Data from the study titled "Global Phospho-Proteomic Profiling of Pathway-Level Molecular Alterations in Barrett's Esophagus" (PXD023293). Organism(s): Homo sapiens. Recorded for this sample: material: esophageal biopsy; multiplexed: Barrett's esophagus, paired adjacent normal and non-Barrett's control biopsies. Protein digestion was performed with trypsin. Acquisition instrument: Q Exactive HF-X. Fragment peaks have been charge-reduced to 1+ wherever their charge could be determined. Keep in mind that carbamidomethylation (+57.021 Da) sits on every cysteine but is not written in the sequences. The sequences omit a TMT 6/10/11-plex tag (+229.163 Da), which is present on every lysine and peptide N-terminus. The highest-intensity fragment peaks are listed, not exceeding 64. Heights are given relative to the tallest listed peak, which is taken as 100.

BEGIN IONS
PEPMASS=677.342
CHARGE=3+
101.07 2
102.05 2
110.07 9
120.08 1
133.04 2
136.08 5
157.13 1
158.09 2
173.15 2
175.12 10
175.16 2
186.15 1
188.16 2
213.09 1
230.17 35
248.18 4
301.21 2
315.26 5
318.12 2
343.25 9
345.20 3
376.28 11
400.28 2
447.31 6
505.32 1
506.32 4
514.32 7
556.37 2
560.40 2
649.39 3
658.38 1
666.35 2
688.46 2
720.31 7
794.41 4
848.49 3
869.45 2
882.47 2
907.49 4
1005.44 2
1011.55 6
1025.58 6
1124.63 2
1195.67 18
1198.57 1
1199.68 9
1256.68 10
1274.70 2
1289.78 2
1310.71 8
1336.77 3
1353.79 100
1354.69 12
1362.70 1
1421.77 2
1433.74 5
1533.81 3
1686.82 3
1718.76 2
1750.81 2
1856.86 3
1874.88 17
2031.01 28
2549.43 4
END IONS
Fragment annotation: y1 +R 175.12 | y6 1025.58 | y9 +LGD 1310.71 | b1 +D 345.20 | b4 +MED 720.31 | b7 +LGD 1005.44 | b8 +K 1362.70 | b9 +A 1433.74 | y1-NH3 158.09 | y2-NH3 318.12 | immonium E 102.05 | immonium C(cam) 133.04 | immonium Y 136.08 | tag ion 230.17
Sequence: DMEDLGDKAVYCR, 80%
Measured neutral mass: 2029.004 Da